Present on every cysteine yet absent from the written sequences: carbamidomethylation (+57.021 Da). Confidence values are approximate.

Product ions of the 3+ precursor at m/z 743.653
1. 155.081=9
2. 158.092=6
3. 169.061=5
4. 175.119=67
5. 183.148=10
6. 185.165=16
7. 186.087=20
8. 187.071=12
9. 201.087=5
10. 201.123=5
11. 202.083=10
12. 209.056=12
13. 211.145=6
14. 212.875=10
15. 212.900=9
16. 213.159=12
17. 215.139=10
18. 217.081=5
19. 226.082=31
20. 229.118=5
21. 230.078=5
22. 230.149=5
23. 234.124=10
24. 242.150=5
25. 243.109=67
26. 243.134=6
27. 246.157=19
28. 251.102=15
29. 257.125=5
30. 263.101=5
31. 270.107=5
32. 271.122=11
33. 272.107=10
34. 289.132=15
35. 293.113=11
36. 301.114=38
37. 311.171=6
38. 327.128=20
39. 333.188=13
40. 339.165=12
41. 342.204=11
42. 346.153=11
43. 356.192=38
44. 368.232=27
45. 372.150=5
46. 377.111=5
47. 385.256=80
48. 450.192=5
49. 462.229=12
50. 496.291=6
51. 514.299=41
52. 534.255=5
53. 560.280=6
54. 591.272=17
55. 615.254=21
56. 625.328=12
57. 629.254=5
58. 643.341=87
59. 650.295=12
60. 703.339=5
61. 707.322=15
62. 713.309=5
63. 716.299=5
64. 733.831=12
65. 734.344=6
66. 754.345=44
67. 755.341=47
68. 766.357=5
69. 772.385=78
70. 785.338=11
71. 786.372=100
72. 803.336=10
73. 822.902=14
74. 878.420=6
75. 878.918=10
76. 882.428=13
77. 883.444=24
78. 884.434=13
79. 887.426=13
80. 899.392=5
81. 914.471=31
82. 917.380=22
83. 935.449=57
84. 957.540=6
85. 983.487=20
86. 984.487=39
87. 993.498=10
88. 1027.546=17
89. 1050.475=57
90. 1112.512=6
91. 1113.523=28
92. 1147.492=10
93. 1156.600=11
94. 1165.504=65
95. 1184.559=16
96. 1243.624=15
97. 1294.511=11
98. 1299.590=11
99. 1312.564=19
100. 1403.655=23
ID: CKGPGDTSNFDDYEEEPLR
Certainty: confident, 99%
Elemental formula: C93H137N25O37S
Calculated mass: 2227.9328 Da
Bonds covered: 14 of 18
Measured neutral mass: 2227.937 Da
Order not fixed by the main ion series: C1-K2, P4-D6, P17-L18
Peak annotations: 158.09 [y(1)-NH3], 175.12 [y(1)], 270.11 [internal PGD], 271.12 [b(2)-H2O], 272.11 [b(2)-NH3], 289.13 [b(2)], 327.13 [internal GPGD], 346.15 [b(3)], 368.23 [y(3)-NH3], 385.26 [y(3)], 450.19 [b(9)-H2O^2], 496.29 [y(4)-H2O], 514.30 [y(4)], 615.25 [b(6)], 625.33 [y(5)-H2O], 643.34 [y(5)], 716.30 [b(7)], 772.39 [y(6)], 803.34 [b(8)], 917.38 [b(9)], 935.45 [y(7)], 1050.48 [y(8)], 1147.49 [y(9)-H2O], 1165.50 [y(9)], 1294.51 [b(12)], 1312.56 [y(10)]

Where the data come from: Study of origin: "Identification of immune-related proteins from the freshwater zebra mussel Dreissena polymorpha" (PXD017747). Organism of origin: Dreissena polymorpha. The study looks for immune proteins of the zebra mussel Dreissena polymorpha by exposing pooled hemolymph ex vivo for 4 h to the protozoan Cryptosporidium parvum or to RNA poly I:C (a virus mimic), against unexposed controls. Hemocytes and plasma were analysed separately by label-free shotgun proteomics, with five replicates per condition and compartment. enzyme=trypsin. Note that the instrument was Q Exactive HF.